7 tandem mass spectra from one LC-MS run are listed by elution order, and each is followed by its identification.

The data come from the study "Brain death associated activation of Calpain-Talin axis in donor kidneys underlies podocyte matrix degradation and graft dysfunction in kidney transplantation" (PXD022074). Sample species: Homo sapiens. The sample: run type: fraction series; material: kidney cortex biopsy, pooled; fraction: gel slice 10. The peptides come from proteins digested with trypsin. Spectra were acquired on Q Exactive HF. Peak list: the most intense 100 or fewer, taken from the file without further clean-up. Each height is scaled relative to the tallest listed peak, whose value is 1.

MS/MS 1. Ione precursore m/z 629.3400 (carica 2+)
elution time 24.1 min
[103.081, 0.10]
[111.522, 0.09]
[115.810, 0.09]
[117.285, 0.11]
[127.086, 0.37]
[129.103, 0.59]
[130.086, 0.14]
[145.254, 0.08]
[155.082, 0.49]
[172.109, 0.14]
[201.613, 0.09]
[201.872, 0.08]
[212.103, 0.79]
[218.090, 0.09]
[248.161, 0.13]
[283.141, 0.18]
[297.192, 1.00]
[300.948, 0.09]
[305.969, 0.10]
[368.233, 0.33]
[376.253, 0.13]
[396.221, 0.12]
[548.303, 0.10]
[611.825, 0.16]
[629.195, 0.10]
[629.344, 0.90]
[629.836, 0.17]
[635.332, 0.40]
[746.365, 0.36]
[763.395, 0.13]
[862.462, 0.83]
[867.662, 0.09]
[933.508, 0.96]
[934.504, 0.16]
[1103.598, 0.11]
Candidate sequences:
#1 GPGLAVQSGDKTK 0.90
Monoisotopic mass: 1256.6725 Da; Precursor error: -5.6 ppm; Bond coverage: 9 of 12; From protein: RNA-binding protein 14 (RBM14, Q96PK6); Measured neutral mass: 1256.665 Da
Assignments: a(2) (127.086); y(1)-H2O (129.103); y(1)-NH3 (130.086); b(2) (155.082); b(3) (212.103); y(2) (248.161); y(3) (376.253); b(5) (396.221); y(5) (548.303); p²⁺ (629.344); y(6) (635.332); y(7)-NH3 (746.365); y(7) (763.395); y(8) (862.462); y(9) (933.508); y(9) isotope (934.504); y(11) (1103.598)

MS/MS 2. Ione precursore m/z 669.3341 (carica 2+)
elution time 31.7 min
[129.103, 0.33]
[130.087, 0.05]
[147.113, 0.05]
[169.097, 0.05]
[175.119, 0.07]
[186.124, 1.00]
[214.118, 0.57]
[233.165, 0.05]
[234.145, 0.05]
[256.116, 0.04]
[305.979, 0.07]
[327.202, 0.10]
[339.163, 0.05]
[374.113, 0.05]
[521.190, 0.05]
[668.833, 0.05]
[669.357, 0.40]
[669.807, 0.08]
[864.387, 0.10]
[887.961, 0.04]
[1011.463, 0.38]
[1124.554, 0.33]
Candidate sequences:
#1 NVIFEDEEKSK 0.99
Monoisotopic mass: 1336.6511 Da; Precursor error: +1.9 ppm; Bond coverage: 5 of 10; From protein: ADP-ribosylation factor-binding protein GGA1 (GGA1, Q9UJY5); Measured neutral mass: 1336.654 Da
Assignments: y(1)-H2O (129.103); y(1)-NH3 (130.087); y(1) (147.113); a(2) (186.124); b(2) (214.118); y(2) (234.145); b(3) (327.202); int FEDE (521.190); y(7) (864.387); y(8) (1011.463); y(9) (1124.554)

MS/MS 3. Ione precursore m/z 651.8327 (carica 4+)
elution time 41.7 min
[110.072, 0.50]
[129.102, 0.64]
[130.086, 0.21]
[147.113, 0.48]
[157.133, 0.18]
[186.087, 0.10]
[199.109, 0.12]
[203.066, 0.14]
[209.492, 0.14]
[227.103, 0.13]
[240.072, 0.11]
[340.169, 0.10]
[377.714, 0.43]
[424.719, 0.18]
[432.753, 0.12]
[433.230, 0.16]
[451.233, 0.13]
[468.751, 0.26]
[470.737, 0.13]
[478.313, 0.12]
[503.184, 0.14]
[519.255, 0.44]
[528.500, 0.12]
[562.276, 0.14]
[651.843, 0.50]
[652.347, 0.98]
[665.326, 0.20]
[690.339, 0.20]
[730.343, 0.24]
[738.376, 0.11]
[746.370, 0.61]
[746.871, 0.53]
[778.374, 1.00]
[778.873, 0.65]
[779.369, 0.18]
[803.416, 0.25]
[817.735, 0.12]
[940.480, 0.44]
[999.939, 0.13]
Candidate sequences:
#1 HKLVSDGQALPEM(ox)EIHLQTNAEK 0.90
Monoisotopic mass: 2603.3014 Da; Precursor error: +0.1 ppm; Bond coverage: 10 of 22; From protein: Heat shock protein 75 kDa, mitochondrial (TRAP1, Q12931); Measured neutral mass: 2603.302 Da
Assignments: immonium H (110.072); y(1)-H2O (129.102); y(1)-NH3 (130.086); y(1) (147.113); int GQ (186.087); int PE-CO (199.109); int SD (203.066); int PE (227.103); b(8)-NH3²⁺ (424.719); b(8)²⁺ (433.230); b(9)²⁺ (468.751); y(8)²⁺ (470.737); b(4) (478.313); y(13)³⁺ (519.255); y(5) (562.276); y(11)²⁺ (665.326); y(6) (690.339); y(13)-CH4SO²⁺ (746.370); y(13)-CH4SO²⁺ isotope (746.871); y(13)²⁺ (778.374); y(13)²⁺ isotope (778.873); y(13)²⁺ 2nd isotope (779.369); y(7) (803.416); y(8) (940.480)

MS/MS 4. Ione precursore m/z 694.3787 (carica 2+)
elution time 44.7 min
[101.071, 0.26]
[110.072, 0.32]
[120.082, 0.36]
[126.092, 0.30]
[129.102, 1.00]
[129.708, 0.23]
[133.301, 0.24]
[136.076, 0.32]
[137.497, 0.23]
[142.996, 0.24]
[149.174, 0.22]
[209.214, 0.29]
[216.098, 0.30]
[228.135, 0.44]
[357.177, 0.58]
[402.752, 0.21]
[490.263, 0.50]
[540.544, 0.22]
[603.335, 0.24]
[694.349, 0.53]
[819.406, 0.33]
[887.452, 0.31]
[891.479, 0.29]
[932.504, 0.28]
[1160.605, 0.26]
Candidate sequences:
#1 VQEVLSEITNQK 0.99
Monoisotopic mass: 1386.7355 Da; Precursor error: +5.3 ppm; Bond coverage: 6 of 11; From protein: Thioredoxin reductase 3 (TXNRD3, Q86VQ6); Measured neutral mass: 1386.743 Da
Assignments: immonium Q (101.071); y(1)-H2O (129.102); b(2) (228.135); b(3) (357.177); y(4) (490.263); y(5) (603.335); y(7) (819.406); y(8) (932.504); y(10) (1160.605)

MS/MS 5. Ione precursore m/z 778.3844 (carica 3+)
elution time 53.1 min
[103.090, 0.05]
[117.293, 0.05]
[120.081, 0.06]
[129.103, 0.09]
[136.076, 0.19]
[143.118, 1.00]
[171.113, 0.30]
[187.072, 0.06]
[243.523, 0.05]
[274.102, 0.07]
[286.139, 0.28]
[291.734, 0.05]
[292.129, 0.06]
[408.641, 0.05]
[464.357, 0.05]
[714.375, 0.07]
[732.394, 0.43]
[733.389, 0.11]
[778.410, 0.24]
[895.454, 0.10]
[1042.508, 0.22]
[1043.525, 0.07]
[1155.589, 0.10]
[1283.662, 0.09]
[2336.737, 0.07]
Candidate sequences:
#1 GIDASDYQTVQIFYPSKDGTK 0.90
Monoisotopic mass: 2332.1223 Da; Precursor error: +3.9 ppm; Bond coverage: 7 of 20; From protein: Prolyl endopeptidase (PREP, P48147); Measured neutral mass: 2332.131 Da
Assignments: immonium F (120.081); y(1)-H2O (129.103); immonium Y (136.076); a(2) (143.118); b(2) (171.113); int DA (187.072); int DAS (274.102); b(3) (286.139); int YQ (292.129); y(7)-H2O (714.375); y(7) (732.394); y(8) (895.454); y(9) (1042.508); y(10) (1155.589); y(11) (1283.662)

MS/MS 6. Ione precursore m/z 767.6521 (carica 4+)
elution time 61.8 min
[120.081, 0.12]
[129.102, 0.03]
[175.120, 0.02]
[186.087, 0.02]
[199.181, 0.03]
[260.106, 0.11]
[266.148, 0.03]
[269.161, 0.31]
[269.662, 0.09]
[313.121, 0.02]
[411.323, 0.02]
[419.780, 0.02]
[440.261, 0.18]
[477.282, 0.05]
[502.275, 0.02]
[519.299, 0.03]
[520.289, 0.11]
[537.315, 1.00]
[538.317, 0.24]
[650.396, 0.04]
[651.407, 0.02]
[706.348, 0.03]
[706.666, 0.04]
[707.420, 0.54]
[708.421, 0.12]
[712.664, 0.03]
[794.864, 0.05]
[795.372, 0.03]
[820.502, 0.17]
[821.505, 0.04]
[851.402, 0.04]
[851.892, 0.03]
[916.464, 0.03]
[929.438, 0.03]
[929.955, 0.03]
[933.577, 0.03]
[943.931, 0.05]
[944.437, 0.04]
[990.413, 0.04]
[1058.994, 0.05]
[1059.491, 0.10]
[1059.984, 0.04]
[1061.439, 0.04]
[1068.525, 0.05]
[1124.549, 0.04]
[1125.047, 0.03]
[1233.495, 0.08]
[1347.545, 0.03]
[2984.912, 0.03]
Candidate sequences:
#1 VC(cam)QGEREMAGDNKLLGQFTLIGIPPAPR 0.99
Monoisotopic mass: 3066.5743 Da; Precursor error: +1.6 ppm; Bond coverage: 14 of 27; From protein: Stress-70 protein, mitochondrial (HSPA9, P38646); Measured neutral mass: 3066.579 Da
Assignments: immonium F (120.081); y(1) (175.120); int QG (186.087); b(2) (260.106); int PPA (266.148); y(5)²⁺ (269.161); y(5)²⁺ isotope (269.662); y(4) (440.261); y(5)-NH3 (520.289); y(5) (537.315); y(5) isotope (538.317); y(6) (650.396); y(7) (707.420); y(7) isotope (708.421); b(14)²⁺ (794.864); b(14)²⁺ isotope (795.372); y(8) (820.502); y(8) isotope (821.505); b(15)²⁺ (851.402); y(9) (933.577); b(8) (990.413); b(19)-H2O²⁺ (1058.994); b(19)-NH3²⁺ (1059.491); b(19)-NH3²⁺ isotope (1059.984); b(9) (1061.439); b(20)²⁺ (1124.549); b(20)²⁺ isotope (1125.047); b(11) (1233.495); b(12) (1347.545)

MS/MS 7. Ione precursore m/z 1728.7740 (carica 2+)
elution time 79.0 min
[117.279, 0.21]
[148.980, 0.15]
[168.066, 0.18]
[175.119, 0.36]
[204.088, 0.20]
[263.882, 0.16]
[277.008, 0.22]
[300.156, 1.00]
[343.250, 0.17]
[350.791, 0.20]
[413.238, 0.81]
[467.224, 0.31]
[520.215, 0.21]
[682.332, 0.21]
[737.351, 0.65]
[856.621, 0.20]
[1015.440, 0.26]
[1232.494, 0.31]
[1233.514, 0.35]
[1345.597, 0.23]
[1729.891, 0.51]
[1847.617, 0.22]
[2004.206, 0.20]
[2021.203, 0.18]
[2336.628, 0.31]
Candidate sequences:
#1 DAILLTDAFDFTDQC(cam)LNSALGC(cam)YDGNVYER 0.90
Monoisotopic mass: 3455.5286 Da; Precursor error: +1.4 ppm; Bond coverage: 8 of 29; From protein: Peroxisomal acyl-coenzyme A oxidase 2 (ACOX2, Q99424); Measured neutral mass: 3455.533 Da
Assignments: y(1) (175.119); b(3) (300.156); b(4) (413.238); y(3) (467.224); y(6) (737.351); y(8) (1015.440); y(10) (1232.494); y(11) (1345.597)